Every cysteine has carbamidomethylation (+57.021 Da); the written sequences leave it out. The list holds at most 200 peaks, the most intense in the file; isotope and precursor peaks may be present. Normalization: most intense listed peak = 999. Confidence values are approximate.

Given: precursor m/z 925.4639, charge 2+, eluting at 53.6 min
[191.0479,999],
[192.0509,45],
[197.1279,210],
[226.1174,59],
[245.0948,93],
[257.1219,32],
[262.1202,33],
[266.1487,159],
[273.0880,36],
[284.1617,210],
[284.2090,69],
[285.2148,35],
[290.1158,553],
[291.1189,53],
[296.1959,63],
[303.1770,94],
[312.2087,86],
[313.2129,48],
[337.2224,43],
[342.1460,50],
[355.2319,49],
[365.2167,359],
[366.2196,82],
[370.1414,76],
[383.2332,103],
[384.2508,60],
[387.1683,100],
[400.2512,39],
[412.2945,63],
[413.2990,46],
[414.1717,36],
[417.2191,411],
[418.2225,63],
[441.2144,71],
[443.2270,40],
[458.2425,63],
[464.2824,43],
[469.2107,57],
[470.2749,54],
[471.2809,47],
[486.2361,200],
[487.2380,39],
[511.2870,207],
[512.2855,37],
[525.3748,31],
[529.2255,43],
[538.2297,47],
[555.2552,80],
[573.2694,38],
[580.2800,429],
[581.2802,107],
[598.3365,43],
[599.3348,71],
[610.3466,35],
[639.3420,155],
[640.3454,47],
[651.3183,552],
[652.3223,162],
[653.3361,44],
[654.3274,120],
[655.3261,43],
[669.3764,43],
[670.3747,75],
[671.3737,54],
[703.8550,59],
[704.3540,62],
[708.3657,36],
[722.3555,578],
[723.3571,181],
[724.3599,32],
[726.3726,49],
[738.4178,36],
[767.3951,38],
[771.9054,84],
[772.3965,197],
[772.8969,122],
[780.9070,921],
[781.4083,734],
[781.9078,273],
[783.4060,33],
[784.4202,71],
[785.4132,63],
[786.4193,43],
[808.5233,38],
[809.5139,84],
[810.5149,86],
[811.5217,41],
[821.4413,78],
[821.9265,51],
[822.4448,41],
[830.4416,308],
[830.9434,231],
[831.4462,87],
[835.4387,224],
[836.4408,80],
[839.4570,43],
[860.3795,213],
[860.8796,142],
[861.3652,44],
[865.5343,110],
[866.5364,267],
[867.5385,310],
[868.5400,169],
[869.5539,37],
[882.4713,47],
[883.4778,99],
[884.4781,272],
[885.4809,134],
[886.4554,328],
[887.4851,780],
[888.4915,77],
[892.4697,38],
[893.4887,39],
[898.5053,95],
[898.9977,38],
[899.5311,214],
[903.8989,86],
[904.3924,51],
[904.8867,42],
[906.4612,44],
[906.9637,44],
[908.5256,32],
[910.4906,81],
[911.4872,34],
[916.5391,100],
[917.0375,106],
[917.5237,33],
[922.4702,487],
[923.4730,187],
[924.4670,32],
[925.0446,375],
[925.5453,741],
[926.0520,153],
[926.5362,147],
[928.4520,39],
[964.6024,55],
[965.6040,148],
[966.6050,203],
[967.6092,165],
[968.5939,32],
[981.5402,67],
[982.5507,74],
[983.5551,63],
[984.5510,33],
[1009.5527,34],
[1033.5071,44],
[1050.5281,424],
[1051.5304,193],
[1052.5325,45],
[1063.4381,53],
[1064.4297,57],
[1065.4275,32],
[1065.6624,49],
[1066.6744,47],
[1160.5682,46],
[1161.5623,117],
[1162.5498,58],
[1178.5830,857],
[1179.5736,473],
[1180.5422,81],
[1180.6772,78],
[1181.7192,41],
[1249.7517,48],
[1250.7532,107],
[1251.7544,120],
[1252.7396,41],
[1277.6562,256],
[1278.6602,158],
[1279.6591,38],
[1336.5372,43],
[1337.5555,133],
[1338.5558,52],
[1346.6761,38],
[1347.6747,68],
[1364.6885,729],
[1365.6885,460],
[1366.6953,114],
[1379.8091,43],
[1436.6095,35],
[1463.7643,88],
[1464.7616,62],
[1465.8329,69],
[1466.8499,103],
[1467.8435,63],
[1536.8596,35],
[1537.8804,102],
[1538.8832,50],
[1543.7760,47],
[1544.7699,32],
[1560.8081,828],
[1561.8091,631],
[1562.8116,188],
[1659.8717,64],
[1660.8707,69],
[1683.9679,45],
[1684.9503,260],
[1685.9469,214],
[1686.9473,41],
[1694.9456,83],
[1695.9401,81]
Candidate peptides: {"[+43.0058]-M[+15.9949]VPVSVQQSLAAYNQR": "confident, 99%"}
Modified residues: carbamylation on the N-terminus and oxidation on M1; Formula: C78H128N24O26S; Mass error: -1.1 ppm; Bond coverage: 14 of 15; Protein match: Programmed cell death 6-interacting protein (PDCD6IP, Q8WUM4); Position in protein: 358-373; Organism: Homo sapiens; Observed mass: 1848.913 Da; Order not shown by the fragments: Q15-R16
Peak labels: 191.0479 -> b1+; 192.0509 -> b1+ isotope; 197.1279 -> internal VP; 226.1174 -> b2-CH4SO+; 257.1219 -> internal QQ; 262.1202 -> a2+; 266.1487 -> internal PVS-H2O; 284.1617 -> internal PVS; 290.1158 -> b2+; 291.1189 -> b2+ isotope; 296.1959 -> internal VPV; 303.1770 -> y2+; 387.1683 -> b3+; 417.2191 -> y3+; 418.2225 -> y3+ isotope; 458.2425 -> a4+; 486.2361 -> b4+; 487.2380 -> b4+ isotope; 511.2870 -> internal PVSVQ; 512.2855 -> internal PVSVQ isotope; 555.2552 -> b5-H2O+; 573.2694 -> b5+; 580.2800 -> y4+; 581.2802 -> y4+ isotope; 639.3420 -> internal PVSVQQ; 640.3454 -> internal PVSVQQ isotope; 651.3183 -> y5+; 652.3223 -> y5+ isotope; 654.3274 -> b6-H2O+; 655.3261 -> b6-H2O+ isotope; 722.3555 -> y6+; 723.3571 -> y6+ isotope; 724.3599 -> y6+ 2nd isotope; 771.9054 -> y14-H2O++; 772.3965 -> y14-NH3++; 772.8969 -> y14-NH3++ isotope; 780.9070 -> y14++; 781.4083 -> y14++ isotope; 781.9078 -> y14++ 2nd isotope; 821.4413 -> y15-H2O++; 821.9265 -> y15-NH3++; 830.4416 -> y15++; 830.9434 -> y15++ isotope; 831.4462 -> y15++ 2nd isotope; 835.4387 -> y7+; 836.4408 -> y7+ isotope; 922.4702 -> y8+; 923.4730 -> y8+ isotope; 928.4520 -> b8+; 1033.5071 -> y9-NH3+; 1050.5281 -> y9+; 1051.5304 -> y9+ isotope; 1052.5325 -> y9+ 2nd isotope; 1160.5682 -> y10-H2O+; 1161.5623 -> y10-NH3+; 1178.5830 -> y10+; 1277.6562 -> y11+; 1278.6602 -> y11+ isotope; 1279.6591 -> y11+ 2nd isotope; 1346.6761 -> y12-H2O+; 1364.6885 -> y12+; 1365.6885 -> y12+ isotope; 1366.6953 -> y12+ 2nd isotope; 1463.7643 -> y13+; 1464.7616 -> y13+ isotope; 1543.7760 -> y14-NH3+; 1544.7699 -> y14-NH3+ isotope; 1560.8081 -> y14+; 1561.8091 -> y14+ isotope; 1562.8116 -> y14+ 2nd isotope; 1659.8717 -> y15+; 1660.8707 -> y15+ isotope

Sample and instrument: Biological source: Homo sapiens. Protein cleavage by trypsin. Fragmented by HCD.